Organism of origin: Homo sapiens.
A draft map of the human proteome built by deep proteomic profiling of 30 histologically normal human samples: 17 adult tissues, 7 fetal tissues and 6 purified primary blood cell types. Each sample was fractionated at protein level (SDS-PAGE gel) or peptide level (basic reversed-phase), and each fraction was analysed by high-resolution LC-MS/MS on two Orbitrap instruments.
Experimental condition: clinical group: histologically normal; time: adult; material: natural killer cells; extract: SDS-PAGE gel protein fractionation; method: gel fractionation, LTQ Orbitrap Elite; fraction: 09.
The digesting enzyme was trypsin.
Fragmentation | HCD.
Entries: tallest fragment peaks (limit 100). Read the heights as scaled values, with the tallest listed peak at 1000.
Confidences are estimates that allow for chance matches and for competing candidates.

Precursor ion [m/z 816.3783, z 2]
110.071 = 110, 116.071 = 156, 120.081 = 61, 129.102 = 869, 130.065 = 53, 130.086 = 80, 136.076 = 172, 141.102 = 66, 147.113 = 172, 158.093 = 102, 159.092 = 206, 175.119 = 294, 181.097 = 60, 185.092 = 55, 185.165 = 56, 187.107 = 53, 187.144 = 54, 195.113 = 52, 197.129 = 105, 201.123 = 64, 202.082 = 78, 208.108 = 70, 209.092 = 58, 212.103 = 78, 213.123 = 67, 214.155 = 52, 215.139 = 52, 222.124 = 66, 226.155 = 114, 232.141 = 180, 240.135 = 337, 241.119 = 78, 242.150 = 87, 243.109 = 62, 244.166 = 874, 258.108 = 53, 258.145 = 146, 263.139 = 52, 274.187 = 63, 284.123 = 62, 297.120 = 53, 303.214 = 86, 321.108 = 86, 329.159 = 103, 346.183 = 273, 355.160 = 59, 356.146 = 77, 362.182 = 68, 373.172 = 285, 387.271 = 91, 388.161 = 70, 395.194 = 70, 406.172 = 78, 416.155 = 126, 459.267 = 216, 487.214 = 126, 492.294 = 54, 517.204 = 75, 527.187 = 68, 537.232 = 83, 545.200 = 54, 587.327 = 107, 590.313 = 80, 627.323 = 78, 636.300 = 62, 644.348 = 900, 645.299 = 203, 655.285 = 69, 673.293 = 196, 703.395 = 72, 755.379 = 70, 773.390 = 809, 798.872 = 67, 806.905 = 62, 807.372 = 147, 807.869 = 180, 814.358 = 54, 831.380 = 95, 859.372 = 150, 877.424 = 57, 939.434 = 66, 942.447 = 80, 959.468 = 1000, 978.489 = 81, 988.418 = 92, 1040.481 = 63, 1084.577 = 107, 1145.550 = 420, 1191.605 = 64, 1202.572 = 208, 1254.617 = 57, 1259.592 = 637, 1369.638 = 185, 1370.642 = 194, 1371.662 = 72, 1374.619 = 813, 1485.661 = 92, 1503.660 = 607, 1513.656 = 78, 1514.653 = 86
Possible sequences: {"KEDGGWWEGQINGR": 0.99}
Modifications: none
Elemental formula: C71H102N22O23
Intensity explained: 60%
Cleavages seen: 13 of 13
Protein: SH3 domain-containing kinase-binding protein 1 (SH3KBP1, Q96B97)
Residues: 31-44
Neutral mass: 1630.742 Da
Peak assignments: 158.093 = y1-NH3, 159.092 = imm(W), 175.119 = y1, 214.155 = int. QI-CO, 232.141 = y2, 240.135 = b2-H2O, 241.119 = b2-NH3, 242.150 = int. QI, 258.145 = b2, 329.159 = y3-NH3, 346.183 = y3, 355.160 = b3-H2O, 356.146 = b3-NH3, 373.172 = b3, 416.155 = int. DGGW, 459.267 = y4, 487.214 = b5, 587.327 = y5, 627.323 = y6-NH3, 644.348 = y6, 645.299 = a6, 655.285 = b6-H2O, 673.293 = b6, 755.379 = y7-H2O, 773.390 = y7, 807.372 = prec-H2O²⁺, 807.869 = prec-NH3²⁺, 831.380 = a7, 859.372 = b7, 942.447 = y8-NH3, 959.468 = y8, 988.418 = b8, 1145.550 = y9, 1202.572 = y10, 1259.592 = y11, 1374.619 = y12, 1485.661 = y13-H2O, 1503.660 = y13